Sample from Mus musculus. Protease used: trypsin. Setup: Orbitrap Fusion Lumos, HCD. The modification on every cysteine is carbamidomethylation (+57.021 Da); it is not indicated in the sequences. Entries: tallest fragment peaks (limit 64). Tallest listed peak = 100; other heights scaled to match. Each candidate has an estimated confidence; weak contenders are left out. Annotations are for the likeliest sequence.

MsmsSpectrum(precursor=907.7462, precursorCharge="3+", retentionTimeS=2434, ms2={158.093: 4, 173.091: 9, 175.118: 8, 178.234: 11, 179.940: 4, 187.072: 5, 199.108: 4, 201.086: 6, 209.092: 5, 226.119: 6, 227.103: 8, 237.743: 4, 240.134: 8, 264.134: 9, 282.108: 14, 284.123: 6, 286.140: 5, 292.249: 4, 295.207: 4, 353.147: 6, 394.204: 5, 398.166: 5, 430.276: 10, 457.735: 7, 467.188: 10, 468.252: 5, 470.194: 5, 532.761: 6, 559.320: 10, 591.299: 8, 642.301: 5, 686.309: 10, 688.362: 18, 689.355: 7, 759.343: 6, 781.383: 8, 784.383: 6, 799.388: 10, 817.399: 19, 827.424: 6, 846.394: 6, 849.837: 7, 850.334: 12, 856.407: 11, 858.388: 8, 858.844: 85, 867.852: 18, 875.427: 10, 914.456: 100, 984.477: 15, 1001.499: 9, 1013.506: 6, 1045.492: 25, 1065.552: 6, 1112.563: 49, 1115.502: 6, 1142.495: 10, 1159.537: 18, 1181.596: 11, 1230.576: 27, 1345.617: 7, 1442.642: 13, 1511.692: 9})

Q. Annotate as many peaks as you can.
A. 175.118 (y1 +R), 430.276 (y4 +GVV), 559.320 (y5 +E), 688.362 (y6 +E), 817.399 (y7 +E), 914.456 (y8 +P), 457.735 (y8++), 1045.492 (y9 +M), 1159.537 (y10 +N), 1230.576 (y11 +A), 1345.617 (y12 +D), 1442.642 (y13 +P), 286.140 (b3 +VAD), 686.309 (b6 +EDR), 799.388 (b7 +L), 856.407 (b8 +G), 984.477 (b9 +Q), 1112.563 (b10 +K), 158.093 (y1-NH3), 1142.495 (y10-NH3), 1511.692 (y14-H3PO4), 781.383 (b7-H2O), 1181.596 (b11-H3PO4), 591.299 (b11-H3PO4++), 187.072 (internal AD), 199.108 (internal PE-CO), 209.092 (internal PE-H2O), 227.103 (internal PE), 284.123 (internal PDA), 398.166 (internal PDAN)

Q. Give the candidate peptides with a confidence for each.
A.
- VADEDRLGQKS(+79.97)PDANMPEEEGVVR (99%)

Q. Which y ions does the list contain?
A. y1, y4, y5, y6, y7, y8, y9, y10, y11, y12 and y13.

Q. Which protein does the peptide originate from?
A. CapZ-interacting protein (Rcsd1, Q3UZA1), residues 323 to 346.